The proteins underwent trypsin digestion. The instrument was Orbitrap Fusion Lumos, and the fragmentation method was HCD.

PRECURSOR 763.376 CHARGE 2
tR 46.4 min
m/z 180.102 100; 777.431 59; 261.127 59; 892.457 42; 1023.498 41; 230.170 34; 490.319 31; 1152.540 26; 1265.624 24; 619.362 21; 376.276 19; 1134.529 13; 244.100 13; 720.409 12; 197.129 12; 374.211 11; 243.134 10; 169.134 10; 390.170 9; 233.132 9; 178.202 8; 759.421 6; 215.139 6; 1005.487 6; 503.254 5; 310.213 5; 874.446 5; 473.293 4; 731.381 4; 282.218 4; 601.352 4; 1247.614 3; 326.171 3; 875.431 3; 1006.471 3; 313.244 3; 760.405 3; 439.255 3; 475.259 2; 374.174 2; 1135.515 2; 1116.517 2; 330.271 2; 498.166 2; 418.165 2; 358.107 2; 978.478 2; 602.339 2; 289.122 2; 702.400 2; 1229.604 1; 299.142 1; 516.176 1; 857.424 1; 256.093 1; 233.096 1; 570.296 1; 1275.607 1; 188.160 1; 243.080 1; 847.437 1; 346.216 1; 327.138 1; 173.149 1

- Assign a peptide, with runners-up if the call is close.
    LM[Oxidation]IEMDGTENK[TMT6plex]: firm

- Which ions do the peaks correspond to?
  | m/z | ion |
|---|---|
| 197.129 | b2-CH4SO |
| 215.139 | int IE-CO |
| 230.170 | cleaved tag |
| 233.132 | a2 |
| 243.134 | int IE |
| 261.127 | b2 |
| 310.213 | b3-CH4SO |
| 346.216 | a3 |
| 374.174 | int IEM |
| 374.211 | b3 |
| 376.276 | y1 |
| 390.170 | int M[Oxidation]IE |
| 439.255 | b4-CH4SO |
| 473.293 | y2-NH3 |
| 475.259 | a4 |
| 490.319 | y2 |
| 503.254 | b4 |
| 570.296 | b5-CH4SO |
| 601.352 | y3-H2O |
| 602.339 | y3-NH3 |
| 619.362 | y3 |
| 702.400 | y4-H2O |
| 720.409 | y4 |
| 731.381 | prec-CH4SO^2 |
| 759.421 | y5-H2O |
| 760.405 | y5-NH3 |
| 777.431 | y5 |
| 874.446 | y6-H2O |
| 875.431 | y6-NH3 |
| 892.457 | y6 |
| 1005.487 | y7-H2O |
| 1006.471 | y7-NH3 |
| 1023.498 | y7 |
| 1134.529 | y8-H2O |
| 1135.515 | y8-NH3 |
| 1152.540 | y8 |
| 1247.614 | y9-H2O |
| 1265.624 | y9 |

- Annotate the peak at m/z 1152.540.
  Identity of m/z 1152.540: y8 - the last 8 residues (EMDGTENK), charge 1+.

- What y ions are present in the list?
  y1, y2, y3, y4, y5, y6, y7, y8 and y9.